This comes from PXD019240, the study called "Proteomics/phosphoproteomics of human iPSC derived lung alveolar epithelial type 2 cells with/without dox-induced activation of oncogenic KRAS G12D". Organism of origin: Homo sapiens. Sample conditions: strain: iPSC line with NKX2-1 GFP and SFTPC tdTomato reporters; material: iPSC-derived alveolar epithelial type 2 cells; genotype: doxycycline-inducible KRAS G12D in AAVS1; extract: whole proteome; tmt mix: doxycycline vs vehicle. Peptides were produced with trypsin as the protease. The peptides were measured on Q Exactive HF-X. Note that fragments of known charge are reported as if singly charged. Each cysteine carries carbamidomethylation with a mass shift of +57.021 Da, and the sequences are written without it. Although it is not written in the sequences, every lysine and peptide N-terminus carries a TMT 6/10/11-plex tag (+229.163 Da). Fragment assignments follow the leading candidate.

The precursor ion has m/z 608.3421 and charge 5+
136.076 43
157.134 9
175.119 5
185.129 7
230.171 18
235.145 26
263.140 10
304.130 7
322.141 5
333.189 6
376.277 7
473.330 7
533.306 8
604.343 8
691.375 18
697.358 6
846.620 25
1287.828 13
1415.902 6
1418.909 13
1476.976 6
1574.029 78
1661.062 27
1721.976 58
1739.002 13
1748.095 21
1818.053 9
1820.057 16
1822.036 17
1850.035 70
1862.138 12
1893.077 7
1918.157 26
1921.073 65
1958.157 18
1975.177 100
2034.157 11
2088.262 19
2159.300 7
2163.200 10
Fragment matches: 1850.035 = b10 | 1921.073 = b11 | 1721.976 = b9 | 230.171 = cleaved tag | 691.375 = y7 | 1822.036 = a10 | 1287.828 = b5 | 2034.157 = b12 | 2163.200 = b13 | 533.306 = y5 | 604.343 = y6 | 1893.077 = a11 | 333.189 = y3 | 175.119 = y1
Best match: KVEKDTMSDQALEALSASLGTR
Conf.: confident
Formula: C121[13C]12H228N31[15N]3O43S
Cleavages seen: 11 of 21
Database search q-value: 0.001
Protein: Calpastatin (CAST, P20810)